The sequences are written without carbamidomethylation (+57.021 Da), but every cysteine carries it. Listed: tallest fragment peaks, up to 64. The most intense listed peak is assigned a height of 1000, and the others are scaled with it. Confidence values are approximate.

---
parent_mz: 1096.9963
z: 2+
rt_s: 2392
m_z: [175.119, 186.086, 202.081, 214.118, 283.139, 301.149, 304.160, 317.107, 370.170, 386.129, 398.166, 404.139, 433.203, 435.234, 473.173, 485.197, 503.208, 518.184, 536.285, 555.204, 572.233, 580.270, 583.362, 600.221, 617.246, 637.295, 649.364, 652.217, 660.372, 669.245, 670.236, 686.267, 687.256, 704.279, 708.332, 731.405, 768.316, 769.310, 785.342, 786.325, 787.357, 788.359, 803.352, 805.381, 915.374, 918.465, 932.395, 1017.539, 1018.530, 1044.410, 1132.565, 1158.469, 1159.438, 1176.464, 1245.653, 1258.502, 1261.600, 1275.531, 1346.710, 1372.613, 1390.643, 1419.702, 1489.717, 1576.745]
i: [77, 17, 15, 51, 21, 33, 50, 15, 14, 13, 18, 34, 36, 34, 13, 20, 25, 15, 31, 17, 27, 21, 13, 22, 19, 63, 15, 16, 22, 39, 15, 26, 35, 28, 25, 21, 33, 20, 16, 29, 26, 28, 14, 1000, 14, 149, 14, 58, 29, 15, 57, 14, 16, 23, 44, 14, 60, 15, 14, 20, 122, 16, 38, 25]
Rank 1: VNSSDNSVEEDVIPAGFEER
P(correct): 99%
Modifications: none | Chemical formula: C91H141N25O38 | Error: -4.1 ppm | Bond coverage: 17 of 19 | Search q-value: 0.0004
Marked peaks:
ion	m/z
y1	175.12
int(NS)	202.08
b2	214.12
b3-H2O	283.14
b3	301.15
y2	304.16
int(SDN)	317.11
b4-H2O	370.17
int(NSSD)	404.14
y3	433.20
b5-H2O	485.20
b5	503.21
y4	580.27
b6-NH3	600.22
b6	617.25
y5	637.30
b7-H2O	686.27
b7-NH3	687.26
b7	704.28
y6	708.33
b8-H2O	785.34
b8-NH3	786.33
y7-NH3	788.36
b8	803.35
y7	805.38
b9-NH3	915.37
y8	918.47
b9	932.40
y9	1017.54
b10-NH3	1044.41
y10	1132.57
b11-NH3	1159.44
b11	1176.46
b12-NH3	1258.50
y11	1261.60
b12	1275.53
y12	1390.64
y13	1489.72
y14	1576.75

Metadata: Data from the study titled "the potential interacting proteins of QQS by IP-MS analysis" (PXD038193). Taxonomy: Arabidopsis thaliana. The sample: material: anthers; time: flower stage 12-15; genotype: wild type; extract: anti-FLAG immunoprecipitation. Digestion protease: trypsin. Data were collected with HCD fragmentation on LTQ.